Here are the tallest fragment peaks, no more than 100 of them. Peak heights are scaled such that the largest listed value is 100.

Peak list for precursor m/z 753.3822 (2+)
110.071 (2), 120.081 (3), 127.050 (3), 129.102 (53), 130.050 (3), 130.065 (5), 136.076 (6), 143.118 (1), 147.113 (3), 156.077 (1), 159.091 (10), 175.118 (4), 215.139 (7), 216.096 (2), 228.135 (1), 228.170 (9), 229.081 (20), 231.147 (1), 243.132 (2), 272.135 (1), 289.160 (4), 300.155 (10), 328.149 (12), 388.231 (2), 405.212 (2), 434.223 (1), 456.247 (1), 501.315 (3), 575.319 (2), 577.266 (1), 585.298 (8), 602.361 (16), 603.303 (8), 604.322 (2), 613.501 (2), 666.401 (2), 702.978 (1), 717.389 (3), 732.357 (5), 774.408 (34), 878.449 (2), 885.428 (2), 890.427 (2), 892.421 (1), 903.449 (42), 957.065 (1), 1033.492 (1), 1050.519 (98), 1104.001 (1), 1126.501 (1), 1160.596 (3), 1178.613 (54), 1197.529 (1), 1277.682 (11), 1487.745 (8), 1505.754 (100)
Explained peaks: 175.12 [y1], 289.16 [y2], 388.23 [y3], 501.32 [y4], 602.36 [y5], 717.39 [y6], 774.41 [y7], 903.45 [y8], 1050.52 [y9], 1178.61 [y10], 1277.68 [y11], 229.08 [b2], 328.15 [b3], 456.25 [b4], 732.36 [b6], 272.14 [y2-NH3], 885.43 [y8-H2O], 1033.49 [y9-NH3], 1160.60 [y10-H2O], 585.30 [b5-H2O], 300.16 [a3], 1505.75 [p], 215.14 [int TL], 228.17 [int VK], 405.21 [int KFE], 120.08 [immonium F]
Assignment: [Formyl]-AEVKFEGDTLVNR (85%)
Modified residues: formylation on the N-terminus | Chemical formula: C65H104N18O23 | Calculated mass: 1504.7522 Da | Share of listed intensity explained: 78% | Bonds covered: 11 of 12 | Residues whose order the peaks leave open: A1-E2

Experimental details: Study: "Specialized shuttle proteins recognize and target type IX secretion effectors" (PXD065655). Sample origin: Flavobacterium johnsoniae. Sample details: strain: CJ1827 (streptomycin-resistant derivative of ATCC 17061); material: cell lysate; medium: Casitone Yeast Extract (CYE); extract: anti-GFP co-immunoprecipitation after DSSO cross-linking. Proteolytic enzyme: trypsin. The mass spectrometer used for acquisition was Q Exactive Plus. Fragments with a clear isotope pattern were recalculated as singly charged ions.